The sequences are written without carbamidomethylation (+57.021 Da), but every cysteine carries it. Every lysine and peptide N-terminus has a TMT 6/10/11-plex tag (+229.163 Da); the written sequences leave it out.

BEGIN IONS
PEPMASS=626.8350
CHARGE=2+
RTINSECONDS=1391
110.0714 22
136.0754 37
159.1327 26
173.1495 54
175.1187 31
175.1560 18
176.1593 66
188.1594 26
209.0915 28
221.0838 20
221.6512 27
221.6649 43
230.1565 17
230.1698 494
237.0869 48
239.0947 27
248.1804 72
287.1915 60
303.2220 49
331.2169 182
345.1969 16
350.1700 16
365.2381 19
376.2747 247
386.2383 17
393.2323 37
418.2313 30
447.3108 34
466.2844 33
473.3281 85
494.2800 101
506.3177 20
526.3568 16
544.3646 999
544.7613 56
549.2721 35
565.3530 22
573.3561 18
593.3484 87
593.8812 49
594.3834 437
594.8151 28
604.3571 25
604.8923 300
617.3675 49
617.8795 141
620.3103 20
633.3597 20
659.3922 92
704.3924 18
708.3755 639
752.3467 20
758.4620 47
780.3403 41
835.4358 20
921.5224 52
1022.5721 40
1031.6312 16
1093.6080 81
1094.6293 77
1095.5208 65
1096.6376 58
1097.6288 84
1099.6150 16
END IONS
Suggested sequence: GMMACPK (90%)
Neutral mass: 1251.655 Da
Order taken from the database: none
Peak annotations:
intact tag 230.17
b1 287.19
y1 376.27
b2 418.23
y2 473.33
b3 549.27
b4 620.31
y3 633.36
y4 704.39
a5 752.35
b5 780.34
y5 835.44

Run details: The sample under study is from Oceanidesulfovibrio marinus. Conditions of this sample: run type: fraction series; strain: CS1; material: cells. Enzyme: trypsin. The instrument was Q Exactive Plus, and the fragmentation method was HCD.